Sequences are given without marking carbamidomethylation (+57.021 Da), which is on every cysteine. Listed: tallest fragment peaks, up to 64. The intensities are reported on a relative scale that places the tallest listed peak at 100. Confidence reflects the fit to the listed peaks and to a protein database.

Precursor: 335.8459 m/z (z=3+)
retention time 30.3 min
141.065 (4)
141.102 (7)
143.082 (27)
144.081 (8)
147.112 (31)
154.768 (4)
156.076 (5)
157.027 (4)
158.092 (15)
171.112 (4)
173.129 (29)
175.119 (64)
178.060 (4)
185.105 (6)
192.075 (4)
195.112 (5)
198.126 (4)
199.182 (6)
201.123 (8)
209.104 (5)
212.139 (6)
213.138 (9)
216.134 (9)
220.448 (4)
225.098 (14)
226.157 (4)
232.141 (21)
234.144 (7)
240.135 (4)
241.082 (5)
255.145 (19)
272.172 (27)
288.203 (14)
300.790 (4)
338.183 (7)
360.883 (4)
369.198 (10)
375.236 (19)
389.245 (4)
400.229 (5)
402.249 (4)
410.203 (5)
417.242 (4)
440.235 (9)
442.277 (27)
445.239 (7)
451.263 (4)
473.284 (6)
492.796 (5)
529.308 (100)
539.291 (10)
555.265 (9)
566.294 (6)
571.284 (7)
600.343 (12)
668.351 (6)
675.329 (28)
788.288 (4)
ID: HSILDAHGR, very strong, 99%
PTMs: none
Elemental formula: C42H68N16O13
Matched intensity: 25%
Bond coverage: 7 of 8
Neutral mass: 1004.516 Da
Assignments: 158.092 -> y1-NH3+, 175.119 -> y1+, 185.105 -> y3++, 225.098 -> b2+, 232.141 -> y2+, 338.183 -> b3+, 369.198 -> y3+, 440.235 -> y4+, 451.263 -> b4+, 555.265 -> y5+, 566.294 -> b5+, 668.351 -> y6+

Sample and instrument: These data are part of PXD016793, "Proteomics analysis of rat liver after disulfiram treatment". Sample: Rattus norvegicus. Recorded for this sample: strain: Sprague-Dawley; material: liver; treatment: disulfiram; dose: 100 mg/kg body weight; medium: standard diet; time: 12 weeks. Digestion was done with trypsin. Acquired on Q Exactive with HCD.